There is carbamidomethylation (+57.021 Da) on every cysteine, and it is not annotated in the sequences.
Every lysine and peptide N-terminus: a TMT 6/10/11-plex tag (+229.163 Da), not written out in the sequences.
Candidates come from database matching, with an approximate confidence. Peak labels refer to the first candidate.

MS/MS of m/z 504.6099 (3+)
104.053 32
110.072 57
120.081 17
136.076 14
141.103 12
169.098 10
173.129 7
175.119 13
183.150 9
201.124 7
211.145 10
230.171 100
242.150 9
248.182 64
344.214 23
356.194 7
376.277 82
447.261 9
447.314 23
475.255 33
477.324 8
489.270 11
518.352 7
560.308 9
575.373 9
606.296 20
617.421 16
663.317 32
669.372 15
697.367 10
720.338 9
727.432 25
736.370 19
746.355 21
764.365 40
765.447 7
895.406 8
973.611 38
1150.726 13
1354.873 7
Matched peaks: imm M = 104.053, cleaved tag = 230.171, b1 = 344.214, y1 = 376.277, a2 = 447.261, b2 = 475.255, b3 = 606.296, y3 = 617.421, b4 = 663.317, a5 = 736.370, b5-H2O = 746.355, b5 = 764.365, b6 = 895.406
Candidate: NMMGTMIQK [near certain, 99%]
PTMs: only the fixed ones; Bond coverage: 7 of 8; Species: Homo sapiens; Neutral mass: 1510.808 Da; Stretches of unproven order: I7-Q8

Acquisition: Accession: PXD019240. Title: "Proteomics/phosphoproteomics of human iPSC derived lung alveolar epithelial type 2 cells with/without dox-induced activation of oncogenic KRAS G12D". The biological material was derived from Homo sapiens. Sample conditions: strain: iPSC line with NKX2-1 GFP and SFTPC tdTomato reporters; material: iPSC-derived alveolar epithelial type 2 cells; genotype: doxycycline-inducible KRAS G12D in AAVS1; extract: whole proteome; tmt mix: doxycycline vs vehicle. enzyme=trypsin. MS used: Q Exactive HF-X. Peaks come from MaxQuant's processed lists, in which most multiply charged fragments are given as 1+.